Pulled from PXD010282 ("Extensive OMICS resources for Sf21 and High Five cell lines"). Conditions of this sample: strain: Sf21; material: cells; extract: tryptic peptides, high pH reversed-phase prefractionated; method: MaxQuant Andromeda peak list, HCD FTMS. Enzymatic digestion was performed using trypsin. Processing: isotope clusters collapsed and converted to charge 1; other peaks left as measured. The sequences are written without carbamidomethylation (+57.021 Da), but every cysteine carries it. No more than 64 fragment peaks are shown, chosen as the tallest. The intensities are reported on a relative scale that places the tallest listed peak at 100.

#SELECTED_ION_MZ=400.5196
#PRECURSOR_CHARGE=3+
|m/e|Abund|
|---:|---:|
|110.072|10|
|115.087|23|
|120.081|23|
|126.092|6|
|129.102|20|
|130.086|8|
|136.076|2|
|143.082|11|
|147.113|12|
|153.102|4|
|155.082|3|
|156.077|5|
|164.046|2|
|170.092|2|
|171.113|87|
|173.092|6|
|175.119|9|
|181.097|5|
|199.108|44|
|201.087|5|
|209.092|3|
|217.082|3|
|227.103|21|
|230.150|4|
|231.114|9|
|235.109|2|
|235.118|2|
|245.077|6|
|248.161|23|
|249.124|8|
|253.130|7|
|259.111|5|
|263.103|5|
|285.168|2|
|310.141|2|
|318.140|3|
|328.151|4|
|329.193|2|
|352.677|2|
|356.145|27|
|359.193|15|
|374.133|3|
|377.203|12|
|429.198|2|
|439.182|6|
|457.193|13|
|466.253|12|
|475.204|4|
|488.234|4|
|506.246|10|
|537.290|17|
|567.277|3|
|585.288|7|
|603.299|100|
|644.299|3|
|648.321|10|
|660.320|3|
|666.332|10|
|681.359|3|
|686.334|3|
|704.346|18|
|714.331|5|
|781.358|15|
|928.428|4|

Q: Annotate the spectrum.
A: 156.08 = y1 +H | 253.13 = y2 +P | 466.25 = y4 +GR | 537.29 = y5 +A | 666.33 = y6 +E | 781.36 = y7 +D | 928.43 = y8 +F | 143.08 = b2 +AA | 235.12 = y2-H2O | 648.32 = y6-H2O | 115.09 = a2 | 285.17 = internal-AGR | 110.07 = imm. H | 120.08 = imm. F

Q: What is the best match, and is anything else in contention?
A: AAEFDEAGRPH
Conf.: near certain

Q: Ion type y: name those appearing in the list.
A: y1, y2, y4, y5, y6, y7 and y8.

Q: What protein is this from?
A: Small ribosomal subunit protein uS9m (LOC118265970, A0A9R0EI10, Spodoptera frugiperda), residues 148 to 158; it is shared, with other genes numbering 2.